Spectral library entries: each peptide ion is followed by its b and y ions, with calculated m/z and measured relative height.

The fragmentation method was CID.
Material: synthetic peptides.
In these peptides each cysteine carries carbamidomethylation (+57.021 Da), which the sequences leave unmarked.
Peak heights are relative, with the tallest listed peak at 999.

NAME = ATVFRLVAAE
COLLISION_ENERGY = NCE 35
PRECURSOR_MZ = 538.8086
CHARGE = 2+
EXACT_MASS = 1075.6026
# m/z|Int.|Ion
173.092|20|b2
219.098|220|y2
272.160|20|b3
290.135|300|y3
389.203|70|y4
403.232|10|y7++
419.229|20|b4
429.763|100|b8++
452.766|190|y8++
465.282|350|b9++
502.287|80|y5
503.290|80|y9++
575.330|50|b5
658.388|70|y6
688.414|80|b6
787.482|999|b7
805.457|130|y7
858.520|589|b8
904.525|90|y8
929.557|380|b9

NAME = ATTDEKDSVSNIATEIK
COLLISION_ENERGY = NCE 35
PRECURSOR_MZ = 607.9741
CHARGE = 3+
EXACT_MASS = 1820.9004
# m/z|Int.|Ion
260.197|91|y2
389.167|61|b4
438.245|151|y8++
474.219|151|b9++
490.287|242|y4
518.209|182|b5
561.324|999|y5
574.757|272|b11++
588.809|30|y11++
631.299|757|b12++
652.856|91|y12++
666.818|182|b13++
674.408|182|y6
717.378|151|y13++
774.891|151|y14++
781.863|121|b15++
788.451|151|y7
825.415|666|y15++
838.405|454|b16++
848.363|61|b8
875.483|272|y8
947.432|121|b9
1034.464|30|b10
1148.507|61|b11

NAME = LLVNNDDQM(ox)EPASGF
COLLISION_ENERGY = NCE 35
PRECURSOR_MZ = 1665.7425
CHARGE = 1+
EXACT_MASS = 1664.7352
# m/z|Int.|Ion
478.230|46|y5
554.330|23|b5
607.272|116|y6
669.357|70|b6
754.308|116|y7
784.384|116|b7
882.366|302|y8
912.442|209|b8
997.393|302|y9
1059.478|372|b9
1112.420|46|y10
1188.520|999|b10
1226.463|116|y11
1285.573|70|b11
1340.506|837|y12
1356.610|256|b12
1439.574|209|y13
1443.642|372|b13
1500.663|93|b14
1552.658|23|y14

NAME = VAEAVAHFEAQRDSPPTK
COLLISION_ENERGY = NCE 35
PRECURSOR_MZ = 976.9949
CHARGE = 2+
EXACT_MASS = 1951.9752
# m/z|Int.|Ion
345.213|49|y3
371.193|74|b4
442.266|530|y4
470.261|49|b5
500.265|12|y9++
513.256|49|b10++
529.298|567|y5
541.298|74|b6
638.320|12|y11++
644.325|111|y6
655.336|37|b12++
678.357|197|b7
706.849|173|y12++
712.849|25|b13++
742.368|271|y13++
756.365|62|b14++
791.902|74|y14++
800.426|160|y7
804.892|49|b15++
825.425|160|b8
827.421|345|y15++
853.418|74|b16++
891.942|86|y16++
903.942|160|b17++
927.461|123|y17++
928.485|234|y8
954.468|493|b9
999.522|247|y9
1025.505|123|b10
1128.564|234|y10
1153.564|160|b11
1275.633|469|y11
1309.665|86|b12
1412.692|284|y12
1424.692|999|b13
1483.729|333|y13
1511.724|407|b14
1582.797|25|y14

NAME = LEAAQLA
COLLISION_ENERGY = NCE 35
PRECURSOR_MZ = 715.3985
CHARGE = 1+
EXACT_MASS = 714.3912
# m/z|Int.|Ion
243.134|20|b2
314.171|40|b3
331.198|50|y3
385.208|50|b4
402.235|20|y4
473.272|70|y5
513.267|330|b5
602.314|70|y6
626.351|999|b6

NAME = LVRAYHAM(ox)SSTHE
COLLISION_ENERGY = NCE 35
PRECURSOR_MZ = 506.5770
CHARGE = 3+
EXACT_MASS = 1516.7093
# m/z|Int.|Ion
285.119|107|y2
369.261|36|b3
370.714|856|b6++
386.167|36|y3
389.655|214|y7++
406.232|785|b7++
440.298|36|b4
458.185|999|y8++
473.199|143|y4
479.750|606|b8++
523.266|143|b9++
560.231|357|y5
566.782|143|b10++
575.235|71|y10++
603.361|250|b5
617.306|250|b11++
653.286|143|y11++
685.835|428|b12++
707.266|250|y6
740.420|428|b6
778.304|214|y7
811.457|36|b7

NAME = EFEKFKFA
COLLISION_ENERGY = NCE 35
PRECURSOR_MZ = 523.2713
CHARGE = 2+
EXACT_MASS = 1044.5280
# m/z|Int.|Ion
237.123|390|y2
277.118|90|b2
320.694|30|y5++
341.166|20|b5++
365.218|140|y3
385.216|30|y6++
405.213|20|b6++
406.161|40|b3
458.750|500|y7++
478.747|999|b7++
512.287|180|y4
534.256|60|b4
640.382|170|y5
681.324|80|b5
769.424|210|y6
809.419|260|b6
956.488|30|b7

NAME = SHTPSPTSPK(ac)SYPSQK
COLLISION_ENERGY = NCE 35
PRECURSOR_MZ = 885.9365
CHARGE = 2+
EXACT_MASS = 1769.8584
# m/z|Int.|Ion
326.146|220|b3
362.203|20|y3
423.199|10|b4
459.256|180|y4
510.231|30|b5
622.320|70|y5
631.325|50|y11++
656.812|50|b12++
674.841|30|y12++
705.338|20|b13++
708.331|20|b7
709.352|90|y6
723.367|150|y13++
773.891|430|y14++
795.363|50|b8
812.884|40|b15++
842.420|40|y15++
879.457|10|y7
976.510|140|y8
1062.521|40|b10
1063.542|90|y9
1149.553|50|b11
1164.589|10|y10
1261.642|180|y11
1312.617|200|b12
1348.674|40|y12
1445.727|999|y13
1496.702|10|b14
1546.775|120|y14
1624.760|10|b15

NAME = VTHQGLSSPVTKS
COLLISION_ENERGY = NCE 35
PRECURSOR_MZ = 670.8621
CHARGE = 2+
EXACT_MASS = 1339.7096
# m/z|Int.|Ion
234.145|30|y2
335.193|60|y3
338.182|70|b3
438.245|20|y9++
454.235|30|b9++
466.241|160|b4
502.275|30|y10++
503.769|20|b10++
523.262|40|b5
531.314|170|y5
554.293|40|b11++
570.804|999|y11++
618.346|450|y6
621.328|120|y12++
636.346|200|b6
705.378|220|y7
723.378|100|b7
810.410|140|b8
818.462|50|y8
875.483|460|y9
907.463|30|b9
1003.542|190|y10
1006.532|320|b10
1107.579|190|b11
1140.601|40|y11

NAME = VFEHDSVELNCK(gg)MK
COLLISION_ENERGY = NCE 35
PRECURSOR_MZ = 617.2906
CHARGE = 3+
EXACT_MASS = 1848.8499
# m/z|Int.|Ion
247.144|80|b2
257.126|30|b4++
260.649|140|y3++
278.153|100|y2
314.640|70|b5++
340.665|120|y4++
358.156|150|b6++
376.187|70|b3
397.686|180|y5++
407.690|60|b7++
454.228|360|y6++
472.211|350|b8++
513.246|100|b4
518.749|170|y7++
520.291|350|y3
528.753|270|b9++
568.284|190|y8++
585.775|430|b10++
628.273|70|b5
665.790|140|b11++
669.313|60|y10++
680.322|500|y4
715.305|190|b6
737.842|200|y11++
786.859|170|b12++
794.365|999|y5
802.364|809|y12++
814.373|350|b7
852.379|340|b13++
875.898|150|y13++
907.449|200|y6
943.416|539|b8
1036.491|50|y7
1056.500|190|b9
1135.560|10|y8
1170.543|50|b10
1222.592|20|y9

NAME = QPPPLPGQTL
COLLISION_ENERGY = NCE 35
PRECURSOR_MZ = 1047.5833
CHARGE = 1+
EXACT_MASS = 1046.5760
# m/z|Int.|Ion
515.282|729|y5
533.308|20|b5
628.366|20|y6
687.382|20|b7
725.419|20|y7
815.441|10|b8
822.472|999|y8
916.489|20|b9
919.525|70|y9

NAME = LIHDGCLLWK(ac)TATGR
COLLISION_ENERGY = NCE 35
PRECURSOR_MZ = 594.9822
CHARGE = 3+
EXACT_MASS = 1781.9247
# m/z|Int.|Ion
232.140|110|y2
240.134|10|b4++
253.140|20|y5++
333.188|330|y3
338.193|100|y6++
348.660|10|b6++
364.234|40|b3
404.225|400|y4
405.202|160|b7++
431.233|669|y7++
461.744|360|b8++
479.261|10|b4
487.775|180|y8++
505.273|999|y5
536.283|10|b5
544.317|70|y9++
554.784|440|b9++
639.837|989|b10++
652.843|30|y11++
675.378|450|y6
690.361|340|b11++
696.313|70|b6
710.356|20|y12++
725.879|350|b12++
776.403|390|b13++
778.886|30|y13++
804.914|60|b14++
809.397|290|b7
835.428|20|y14++
861.458|410|y7
922.482|480|b8
974.542|30|y8
1087.626|10|y9
1108.561|60|b9
1278.666|10|b10

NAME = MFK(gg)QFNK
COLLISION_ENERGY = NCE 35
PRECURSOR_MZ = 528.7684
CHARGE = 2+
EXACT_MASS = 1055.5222
# m/z|Int.|Ion
261.156|529|y2
268.645|90|y4++
279.116|230|b2
325.160|30|b4++
389.714|460|y5++
408.224|260|y3
455.716|140|b6++
463.248|599|y6++
521.254|999|b3
536.283|280|y4
649.313|180|b4
778.421|979|y5
796.381|420|b5
910.424|240|b6
925.489|200|y6